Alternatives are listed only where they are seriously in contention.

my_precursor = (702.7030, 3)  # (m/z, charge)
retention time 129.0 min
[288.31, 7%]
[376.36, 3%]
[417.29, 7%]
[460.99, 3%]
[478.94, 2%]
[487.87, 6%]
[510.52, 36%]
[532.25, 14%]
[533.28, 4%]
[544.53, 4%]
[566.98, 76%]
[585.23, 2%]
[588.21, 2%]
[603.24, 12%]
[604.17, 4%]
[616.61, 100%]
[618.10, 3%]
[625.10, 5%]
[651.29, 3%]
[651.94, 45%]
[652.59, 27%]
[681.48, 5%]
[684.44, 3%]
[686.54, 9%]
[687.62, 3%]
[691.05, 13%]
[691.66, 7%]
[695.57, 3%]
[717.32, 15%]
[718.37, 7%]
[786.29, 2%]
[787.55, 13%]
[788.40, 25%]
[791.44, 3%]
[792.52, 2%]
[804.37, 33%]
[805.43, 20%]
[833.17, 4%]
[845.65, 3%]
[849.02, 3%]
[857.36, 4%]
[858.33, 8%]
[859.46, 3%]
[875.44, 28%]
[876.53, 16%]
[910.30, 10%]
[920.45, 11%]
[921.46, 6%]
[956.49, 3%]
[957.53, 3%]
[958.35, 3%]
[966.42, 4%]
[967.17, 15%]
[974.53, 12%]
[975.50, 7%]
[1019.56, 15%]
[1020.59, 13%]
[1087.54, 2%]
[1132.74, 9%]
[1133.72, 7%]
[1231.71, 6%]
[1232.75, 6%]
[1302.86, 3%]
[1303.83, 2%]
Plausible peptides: {"[+229.1629]-FIGDEEVLVASNADELR": "99%"}
Modifications: a TMT 6/10/11-plex tag on the N-terminus; Formula: C89[13C]4H149N22[15N]O32; Monoisotopic mass: 2105.0844 Da; Mass error: +1.3 ppm; Matched intensity: 78%; Bonds covered: 11 of 16; Species: Paratrimastix pyriformis; Order not fixed by the main ion series: F1-E5, L16-R17
Ions assigned: 288.31 (y2), 417.29 (y3), 532.25 (y4), 603.24 (y5), 717.32 (y6), 804.37 (y7), 875.44 (y8), 974.53 (y9), 487.87 (y9 2+), 1087.54 (y10), 544.53 (y10 2+), 791.44 (b5), 920.45 (b6), 1019.56 (b7), 510.52 (b7 2+), 1132.74 (b8), 566.98 (b8 2+), 1231.71 (b9), 616.61 (b9 2+), 651.94 (b10 2+), 695.57 (b11 2+), 788.40 (b13 2+), 910.30 (b15 2+), 786.29 (y7-H2O), 956.49 (y9-H2O), 686.54 (b11-H2O 2+), 533.28 (y4 13C), 604.17 (y5 13C), 718.37 (y6 13C), 805.43 (y7 13C), 876.53 (y8 13C), 921.46 (b6 13C), 975.50 (y9 13C), 1133.72 (b8 13C), 1232.75 (b9 13C)

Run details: The sample material stems from Paratrimastix pyriformis. Digestion: trypsin. The mass spectrometer used was Orbitrap Fusion, with CID as the fragmentation method. The fragment scans are low resolution (about ±0.5 m/z).